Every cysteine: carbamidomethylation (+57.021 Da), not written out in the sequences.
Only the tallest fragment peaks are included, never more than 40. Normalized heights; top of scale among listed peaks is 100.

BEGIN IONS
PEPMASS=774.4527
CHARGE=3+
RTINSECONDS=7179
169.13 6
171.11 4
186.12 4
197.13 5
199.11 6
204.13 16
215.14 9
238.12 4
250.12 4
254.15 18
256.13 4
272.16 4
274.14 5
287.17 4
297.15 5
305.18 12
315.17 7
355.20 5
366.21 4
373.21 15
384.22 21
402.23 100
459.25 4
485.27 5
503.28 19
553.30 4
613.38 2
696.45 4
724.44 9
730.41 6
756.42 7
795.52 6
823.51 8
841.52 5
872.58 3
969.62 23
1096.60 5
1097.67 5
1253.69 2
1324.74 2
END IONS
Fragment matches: {"y7": 872.58, "y8 +P": 969.62, "y10 +GA": 1097.67, "y12 2+ +GA": 613.38, "b8": 724.44, "b9 +V": 823.51, "b12 +TGD": 1096.60, "a8": 696.45, "a9": 795.52}
Ranking:
1. VGAGR(me)GVLVTGDGAGAPVFLRPLK (prob. 30%)

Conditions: Sample species: Mus musculus. Sample details: material: quadriceps muscle; genotype: CARM1 muscle knockout; extract: monomethyl arginine immunoaffinity enrichment. Enzymatic digestion was performed using trypsin. The spectra come from Q Exactive HF, and fragmentation was by HCD.